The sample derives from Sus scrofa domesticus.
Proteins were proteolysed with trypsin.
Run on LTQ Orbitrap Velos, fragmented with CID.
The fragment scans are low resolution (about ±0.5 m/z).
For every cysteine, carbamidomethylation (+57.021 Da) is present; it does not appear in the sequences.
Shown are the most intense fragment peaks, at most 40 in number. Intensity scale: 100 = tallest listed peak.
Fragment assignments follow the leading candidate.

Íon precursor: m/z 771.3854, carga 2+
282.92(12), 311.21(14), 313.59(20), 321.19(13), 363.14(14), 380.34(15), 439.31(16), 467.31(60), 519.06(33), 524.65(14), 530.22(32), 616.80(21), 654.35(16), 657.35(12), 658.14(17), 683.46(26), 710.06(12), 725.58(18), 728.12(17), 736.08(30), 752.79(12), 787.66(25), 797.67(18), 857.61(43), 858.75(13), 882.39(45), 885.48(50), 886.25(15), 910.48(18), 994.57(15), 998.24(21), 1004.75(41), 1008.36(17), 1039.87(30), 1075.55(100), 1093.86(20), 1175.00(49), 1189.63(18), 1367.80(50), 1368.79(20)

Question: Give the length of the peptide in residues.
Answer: It has 15 residues.

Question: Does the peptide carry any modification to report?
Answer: Yes, the following: cyclisation to pyroglutamate on the N-terminus and oxidation on M8.

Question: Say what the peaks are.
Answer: 311.21 -> b4, 439.31 -> a6, 467.31 -> b6, 616.80 -> y11²⁺, 657.35 -> y5 or a8, 857.61 -> y7, 858.75 -> y7 iso1, 885.48 -> b10, 1004.75 -> y8, 1075.55 -> y9, 1175.00 -> y10, 1367.80 -> b14, 1368.79 -> b14 iso1

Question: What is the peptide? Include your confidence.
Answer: (pyro)-QGAAGVAM(ox)AELQQLR
Certainty: highly likely, 90%
Close rivals: n/a

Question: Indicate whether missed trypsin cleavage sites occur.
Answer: Count: 0.